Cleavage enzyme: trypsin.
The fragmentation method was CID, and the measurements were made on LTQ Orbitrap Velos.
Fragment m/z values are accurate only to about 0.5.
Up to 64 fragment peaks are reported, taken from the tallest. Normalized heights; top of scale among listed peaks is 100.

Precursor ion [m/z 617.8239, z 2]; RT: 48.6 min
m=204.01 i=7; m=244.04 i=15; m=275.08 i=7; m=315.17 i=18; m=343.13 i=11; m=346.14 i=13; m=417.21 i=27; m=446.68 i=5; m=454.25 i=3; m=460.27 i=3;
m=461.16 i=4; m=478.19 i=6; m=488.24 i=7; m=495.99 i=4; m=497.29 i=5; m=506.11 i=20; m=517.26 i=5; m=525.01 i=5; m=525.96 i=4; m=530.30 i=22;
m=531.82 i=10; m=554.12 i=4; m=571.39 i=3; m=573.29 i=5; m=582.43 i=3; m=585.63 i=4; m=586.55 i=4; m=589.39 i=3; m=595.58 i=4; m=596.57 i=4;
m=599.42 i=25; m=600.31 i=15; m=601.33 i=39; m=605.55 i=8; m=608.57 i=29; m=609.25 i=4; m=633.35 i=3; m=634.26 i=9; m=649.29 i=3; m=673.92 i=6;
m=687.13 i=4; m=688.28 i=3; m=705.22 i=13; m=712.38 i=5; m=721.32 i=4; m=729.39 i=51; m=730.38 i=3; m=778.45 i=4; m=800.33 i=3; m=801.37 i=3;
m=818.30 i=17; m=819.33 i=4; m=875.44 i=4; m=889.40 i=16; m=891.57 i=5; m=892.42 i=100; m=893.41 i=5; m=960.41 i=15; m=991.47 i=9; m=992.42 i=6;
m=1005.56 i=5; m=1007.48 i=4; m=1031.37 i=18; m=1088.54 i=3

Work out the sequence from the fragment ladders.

The precursor sits at m/z 617.8239 with charge 2+, so the neutral mass is 1233.633 Da.

y series from the C-terminal end, starting value H2O + H+ (19.018):
y2 204.01: +184.99 = perhaps A + N, or G + K/Q (order unknown)
y3 275.08: +71.07 = A
y4 346.14: +71.06 = A
y5 417.21: +71.07 = A
y6 530.30: +113.09 = L/I
y7 601.33: +71.03 = A
y8 729.39: +128.06 = K/Q
y9 892.42: +163.03 = Y
y10 991.47: +99.05 = V
From: last y ion; to: whole peptide (MH+); difference: 243.17 = perhaps D + K/Q, or E + N, or G + W, or R + S (order unknown)

b series, read from the N-terminus, starting from a proton (1.007):
b ion 244.04: +243.03 = perhaps D + K/Q, or E + N, or G + W, or R + S (order unknown)
b ion 343.13: +99.09 = V
b ion 506.11: +162.98 = Y
b ion 634.26: +128.15 = K/Q
b ion 705.22: +70.96 = A
b ion 818.30: +113.08 = L/I
b ion 889.40: +71.10 = A
b ion 960.41: +71.01 = A
b ion 1031.37: +70.96 = A
From the final b ion to the whole peptide (MH+ minus water): 185.26 = perhaps A + N, or G + K/Q (order unknown)

From these steps alone: <gap 243.03>VY(K/Q)ALAAA<gap 184.99>. Leu and Ile weigh the same, so both are written L.

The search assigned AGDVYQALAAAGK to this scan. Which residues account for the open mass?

The gap of 243.03 is AGD, calculated 243.086.
The gap of 184.99 is GK, calculated 185.116.
Calculated mass 1233.635 Da; observed 1233.633 Da.

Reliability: very strong
Assigned peaks: 204.01 y2; 244.04 b3; 275.08 y3; 315.17 a4; 343.13 b4; 346.14 y4; 417.21 y5; 446.68 y9^2; 478.19 a5; 488.24 b5-H2O; 506.11 b5; 530.30 y6; 601.33 y7; 608.57 prec-H2O^2; 634.26 b6; 705.22 b7; 712.38 y8-NH3; 729.39 y8; 730.38 y8 13C; 800.33 b8-H2O; 818.30 b8; 819.33 b8 13C; 875.44 y9-NH3; 889.40 b9; 892.42 y9; 893.41 y9 13C; 960.41 b10; 991.47 y10; 992.42 y10 13C; 1031.37 b11